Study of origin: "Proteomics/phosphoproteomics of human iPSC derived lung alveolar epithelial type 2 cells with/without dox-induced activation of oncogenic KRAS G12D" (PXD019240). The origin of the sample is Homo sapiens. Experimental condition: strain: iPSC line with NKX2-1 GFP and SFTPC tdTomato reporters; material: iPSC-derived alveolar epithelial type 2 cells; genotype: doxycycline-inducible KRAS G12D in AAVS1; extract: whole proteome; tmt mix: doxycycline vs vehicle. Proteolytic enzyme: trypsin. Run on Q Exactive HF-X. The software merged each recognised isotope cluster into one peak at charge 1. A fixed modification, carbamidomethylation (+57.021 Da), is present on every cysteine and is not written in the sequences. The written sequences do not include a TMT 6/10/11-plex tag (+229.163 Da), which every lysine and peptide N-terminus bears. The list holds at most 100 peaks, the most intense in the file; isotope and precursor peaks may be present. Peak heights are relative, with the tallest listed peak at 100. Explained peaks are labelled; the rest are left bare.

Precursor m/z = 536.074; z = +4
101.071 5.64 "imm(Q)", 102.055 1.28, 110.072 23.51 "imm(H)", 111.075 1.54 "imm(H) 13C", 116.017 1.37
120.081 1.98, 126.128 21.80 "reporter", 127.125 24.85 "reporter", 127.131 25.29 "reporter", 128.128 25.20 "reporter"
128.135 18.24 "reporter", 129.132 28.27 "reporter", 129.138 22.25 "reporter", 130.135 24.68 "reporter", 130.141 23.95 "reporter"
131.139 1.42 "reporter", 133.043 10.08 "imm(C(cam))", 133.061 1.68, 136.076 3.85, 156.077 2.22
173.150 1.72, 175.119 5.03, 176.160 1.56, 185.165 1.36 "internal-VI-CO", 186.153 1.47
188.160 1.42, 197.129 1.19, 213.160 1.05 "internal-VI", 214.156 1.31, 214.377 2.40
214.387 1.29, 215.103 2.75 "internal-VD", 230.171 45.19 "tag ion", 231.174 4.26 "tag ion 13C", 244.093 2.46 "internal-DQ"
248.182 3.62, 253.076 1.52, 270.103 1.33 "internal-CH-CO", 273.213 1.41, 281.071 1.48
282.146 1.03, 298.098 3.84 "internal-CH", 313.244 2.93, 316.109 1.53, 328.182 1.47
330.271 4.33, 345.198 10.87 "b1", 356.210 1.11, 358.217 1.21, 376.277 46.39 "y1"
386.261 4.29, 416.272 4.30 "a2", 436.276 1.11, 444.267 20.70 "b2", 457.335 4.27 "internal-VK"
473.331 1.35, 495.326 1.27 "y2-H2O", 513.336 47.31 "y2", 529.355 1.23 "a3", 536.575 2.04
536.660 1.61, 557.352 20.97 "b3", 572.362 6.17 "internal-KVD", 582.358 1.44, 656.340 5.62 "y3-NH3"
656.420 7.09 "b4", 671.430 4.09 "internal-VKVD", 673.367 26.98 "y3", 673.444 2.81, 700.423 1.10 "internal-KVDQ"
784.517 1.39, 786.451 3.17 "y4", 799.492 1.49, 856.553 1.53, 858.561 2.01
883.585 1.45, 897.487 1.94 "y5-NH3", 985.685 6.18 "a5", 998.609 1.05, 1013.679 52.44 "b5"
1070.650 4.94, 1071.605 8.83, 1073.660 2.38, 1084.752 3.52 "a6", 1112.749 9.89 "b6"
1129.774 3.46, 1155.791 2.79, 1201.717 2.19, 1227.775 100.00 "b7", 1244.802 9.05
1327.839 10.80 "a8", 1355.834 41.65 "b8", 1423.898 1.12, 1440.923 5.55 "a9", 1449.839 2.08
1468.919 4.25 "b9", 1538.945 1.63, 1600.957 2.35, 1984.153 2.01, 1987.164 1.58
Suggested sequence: DVIVKVDQICHK (prob. 0.99)
Formula: C87[13C]12H168N21[15N]3O25S | Calculated monoisotopic mass: 2140.2647 Da | Explained intensity: 87% | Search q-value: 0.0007 | Protein match: SUMO-activating enzyme subunit 1 (SAE1, Q9UBE0) | Residues: 137-148 | Protein's organism: Homo sapiens | Observed mass: 2140.267 Da